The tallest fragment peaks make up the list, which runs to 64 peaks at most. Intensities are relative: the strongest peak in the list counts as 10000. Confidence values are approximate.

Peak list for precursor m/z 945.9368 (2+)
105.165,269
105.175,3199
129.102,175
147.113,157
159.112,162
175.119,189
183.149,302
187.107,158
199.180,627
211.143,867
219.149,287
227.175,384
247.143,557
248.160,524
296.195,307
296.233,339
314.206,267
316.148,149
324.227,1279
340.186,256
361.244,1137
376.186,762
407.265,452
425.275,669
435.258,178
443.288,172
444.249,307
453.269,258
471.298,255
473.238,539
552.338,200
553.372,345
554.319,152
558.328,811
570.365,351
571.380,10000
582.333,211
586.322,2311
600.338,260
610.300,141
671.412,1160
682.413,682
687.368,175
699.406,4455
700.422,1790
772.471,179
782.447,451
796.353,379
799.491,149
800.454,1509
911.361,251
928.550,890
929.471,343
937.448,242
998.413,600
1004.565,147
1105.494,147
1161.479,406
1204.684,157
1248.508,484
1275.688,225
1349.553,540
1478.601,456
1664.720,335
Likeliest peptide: IISVETSYSDGENASYR, probable, 90%
Chemical formula: C80H123N21O32; Precursor error: -2.8 ppm; Residues the ladder does not order: S9-D10, G11-E12, N13-Y16
Assigned peaks: 175.119 is y1 | 199.180 is a2 | 227.175 is b2 | 296.195 is b3-H2O | 314.206 is b3 | 610.300 is y5 | 796.353 is y7 | 998.413 is y9 | 1161.479 is y10 | 1248.508 is y11 | 1349.553 is y12 | 1478.601 is y13

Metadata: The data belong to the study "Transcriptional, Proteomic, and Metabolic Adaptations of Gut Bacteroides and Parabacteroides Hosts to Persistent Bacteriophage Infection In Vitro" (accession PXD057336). Digested with trypsin. Acquisition details: instrument Orbitrap Exploris 480, fragmentation HCD.